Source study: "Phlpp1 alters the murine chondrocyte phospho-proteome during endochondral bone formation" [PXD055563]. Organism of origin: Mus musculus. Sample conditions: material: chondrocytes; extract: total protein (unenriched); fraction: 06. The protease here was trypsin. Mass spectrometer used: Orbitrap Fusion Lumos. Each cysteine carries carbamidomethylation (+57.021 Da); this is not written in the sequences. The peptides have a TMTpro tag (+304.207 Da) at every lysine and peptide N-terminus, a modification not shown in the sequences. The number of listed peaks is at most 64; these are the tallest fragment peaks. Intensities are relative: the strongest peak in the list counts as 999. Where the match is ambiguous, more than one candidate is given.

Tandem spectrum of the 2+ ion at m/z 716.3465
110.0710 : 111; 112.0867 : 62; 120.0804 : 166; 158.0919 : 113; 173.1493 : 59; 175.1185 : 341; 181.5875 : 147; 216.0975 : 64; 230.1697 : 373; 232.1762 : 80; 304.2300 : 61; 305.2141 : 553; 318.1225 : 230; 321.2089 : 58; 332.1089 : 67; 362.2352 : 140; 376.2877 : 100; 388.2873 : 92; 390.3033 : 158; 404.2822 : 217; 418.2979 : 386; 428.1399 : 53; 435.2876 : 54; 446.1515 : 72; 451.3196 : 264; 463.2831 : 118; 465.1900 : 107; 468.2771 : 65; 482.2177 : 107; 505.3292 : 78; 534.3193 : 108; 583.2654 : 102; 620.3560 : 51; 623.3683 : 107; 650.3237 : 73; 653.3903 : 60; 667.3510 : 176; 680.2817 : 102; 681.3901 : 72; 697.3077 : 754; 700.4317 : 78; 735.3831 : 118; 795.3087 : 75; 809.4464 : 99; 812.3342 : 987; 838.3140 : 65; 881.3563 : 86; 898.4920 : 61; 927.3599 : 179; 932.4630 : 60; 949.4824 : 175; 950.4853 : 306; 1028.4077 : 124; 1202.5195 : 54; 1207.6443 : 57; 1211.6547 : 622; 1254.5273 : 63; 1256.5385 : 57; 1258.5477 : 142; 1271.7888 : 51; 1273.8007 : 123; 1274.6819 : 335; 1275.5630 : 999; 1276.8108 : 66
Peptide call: VTN(+0.98)DNTFCR
Conf.: 99%
PTMs: deamidation on N3
Chemical formula: C53[13C]7H95N15[15N]2O21S
Matched intensity: 43%
From protein: CCN family member 2 (Ccn2, P29268)
Protein positions: 220-228
Organism: Mus musculus
Observed mass: 1430.678 Da
Order taken from the database: F7-C8
Peak assignments:
  112.0867 imm R-17
  120.0804 imm F
  158.0919 y1-17
  175.1185 y1
  305.2141 cleaved tag
  318.1225 y2-17
  332.1089 TN(+0.98)D internal
  376.2877 a1
  404.2822 b1
  446.1515 TN(+0.98)DN internal
  465.1900 y3-17
  482.2177 y3
  505.3292 b2
  583.2654 y4
  620.3560 b3
  680.2817 y5-17
  697.3077 y5
  735.3831 b4
  795.3087 y6-17
  812.3342 y6
  927.3599 y7
  932.4630 b6-18
  1028.4077 y8